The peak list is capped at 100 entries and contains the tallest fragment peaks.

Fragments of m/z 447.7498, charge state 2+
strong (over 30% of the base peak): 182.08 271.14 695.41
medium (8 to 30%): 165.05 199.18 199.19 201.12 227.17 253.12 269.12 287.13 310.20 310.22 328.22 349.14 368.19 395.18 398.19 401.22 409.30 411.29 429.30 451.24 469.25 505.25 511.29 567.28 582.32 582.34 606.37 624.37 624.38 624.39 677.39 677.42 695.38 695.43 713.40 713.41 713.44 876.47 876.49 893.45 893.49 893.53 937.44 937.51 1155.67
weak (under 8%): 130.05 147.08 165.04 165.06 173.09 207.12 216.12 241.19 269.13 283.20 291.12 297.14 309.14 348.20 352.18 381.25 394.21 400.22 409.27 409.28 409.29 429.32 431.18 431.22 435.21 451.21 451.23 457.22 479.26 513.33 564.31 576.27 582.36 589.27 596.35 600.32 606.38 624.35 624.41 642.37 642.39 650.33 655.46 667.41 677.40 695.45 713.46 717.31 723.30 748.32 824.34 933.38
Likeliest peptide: ILTVGGTAY
Reliability: 0.98
Modified residues: none
Elemental formula: C41H67N9O13
Cleavages seen: 4 of 8
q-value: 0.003
Measured neutral mass: 893.485 Da
Residues the ladder does not order: V4-T7
Ions assigned: 182.08 y1+, 253.12 y2+, 567.28 y6+, 227.17 b2+, 328.22 b3+, 642.39 b7+, 713.41 b8+, 650.33 y7-H2O+, 310.22 b3-H2O+, 409.28 b4-H2O+, 624.37 b7-H2O+, 695.41 b8-H2O+, 199.18 a2+, 287.13 int(GGTA)

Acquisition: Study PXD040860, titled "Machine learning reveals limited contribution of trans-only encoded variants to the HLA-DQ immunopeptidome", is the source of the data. Source organism: Homo sapiens. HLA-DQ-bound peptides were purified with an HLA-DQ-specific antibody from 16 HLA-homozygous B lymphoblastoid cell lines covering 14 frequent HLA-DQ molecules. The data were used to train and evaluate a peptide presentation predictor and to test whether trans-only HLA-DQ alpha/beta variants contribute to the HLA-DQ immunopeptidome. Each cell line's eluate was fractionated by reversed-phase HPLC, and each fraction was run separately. No protease was added before measurement. Data were collected on TripleTOF 5600.